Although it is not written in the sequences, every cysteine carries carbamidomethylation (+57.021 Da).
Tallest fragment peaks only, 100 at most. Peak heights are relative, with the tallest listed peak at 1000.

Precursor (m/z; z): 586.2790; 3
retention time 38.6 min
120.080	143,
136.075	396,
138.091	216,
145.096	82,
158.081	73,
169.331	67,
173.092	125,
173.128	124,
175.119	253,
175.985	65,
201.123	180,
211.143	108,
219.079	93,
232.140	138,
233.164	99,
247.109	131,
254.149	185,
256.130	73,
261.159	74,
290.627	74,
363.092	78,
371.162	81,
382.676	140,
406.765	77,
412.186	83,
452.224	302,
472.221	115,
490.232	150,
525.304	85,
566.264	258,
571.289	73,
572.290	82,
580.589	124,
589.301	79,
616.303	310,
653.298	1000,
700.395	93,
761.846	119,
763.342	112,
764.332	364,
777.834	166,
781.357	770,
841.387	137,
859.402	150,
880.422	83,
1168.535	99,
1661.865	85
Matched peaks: 136.075: Y immonium; 145.096: a2; 173.092: b2; 173.128: TV-CO internal; 175.119: y1; 201.123: TV internal; 219.079: AM(ox) internal; 232.140: y2; 247.109: M(ox)V internal; 254.149: b3-H2O; 452.224: y4; 472.221: b5-H2O; 490.232: b5; 525.304: b6-CH4SO; 566.264: y5; 571.289: b6-H2O; 589.301: b6; 653.298: y6; 763.342: y7-H2O; 764.332: y7-NH3; 781.357: y7; 859.402: b10-H2O; 880.422: y8; 1168.535: y12
Match: ATVAM(ox)VGGSSVQSNGYGR, 99%
Mods: oxidation on M5
Molecular formula: C71H117N23O27S
Monoisotopic mass: 1755.8210 Da
Precursor mass error: -3.3 ppm
Explained intensity: 68%
Bonds covered: 10 of 17
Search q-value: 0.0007
Protein's organism: Nitrososphaera viennensis
Precursor neutral mass: 1755.815 Da

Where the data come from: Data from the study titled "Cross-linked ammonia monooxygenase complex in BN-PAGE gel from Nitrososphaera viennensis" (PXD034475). The material is from Nitrososphaera viennensis EN76. Sample conditions: strain: EN76; material: membrane protein complex (ammonia monooxygenase band); treatment: DSSO cross-linking; medium: freshwater medium with ammonium chloride and pyruvate, continuous culture; extract: DDM membrane extract, BN-PAGE band 7. The digesting enzyme was trypsin. MS/MS on Q Exactive HF, fragmentation by HCD.